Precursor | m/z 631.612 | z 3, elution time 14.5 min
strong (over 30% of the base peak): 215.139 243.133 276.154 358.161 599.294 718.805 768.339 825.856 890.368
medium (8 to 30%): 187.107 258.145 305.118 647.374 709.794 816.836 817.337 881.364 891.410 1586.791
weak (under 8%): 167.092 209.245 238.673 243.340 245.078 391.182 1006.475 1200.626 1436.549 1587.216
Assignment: IEDVGEDEDEDKKDEK
Probability correct: 0.99
Also possible: n/a
Mods: none
Molecular formula: C76H121N19O37
Calculated monoisotopic mass: 1891.8171 Da
Intensity explained: 82%
Backbone bonds with an ion: 8 of 15
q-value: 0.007
Organism: Psylliodes chrysocephalus
Observed mass: 1891.814 Da
Residues the ladder does not order: G5-E8, D9-D11, E15-K16
Peak assignments:
m/z 276.154: y_2
m/z 391.182: y_3
m/z 647.374: y_5
m/z 1006.475: y_8
m/z 718.805: y_12++
m/z 768.339: y_13++
m/z 825.856: y_14++
m/z 890.368: y_15++
m/z 243.133: b_2
m/z 358.161: b_3
m/z 258.145: y_2-H2O
m/z 709.794: y_12-H2O++
m/z 816.836: y_14-H2O++
m/z 817.337: y_14-NH3++
m/z 881.364: y_15-H2O++
m/z 215.139: a_2
m/z 245.078: internal-ED

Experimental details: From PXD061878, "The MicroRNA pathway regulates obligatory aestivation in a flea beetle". Organism(s): Psylliodes chrysocephalus. Sample details: material: whole body, adult females (pool of 4). Proteolysis was carried out with trypsin. MS/MS on Q Exactive, fragmentation by HCD.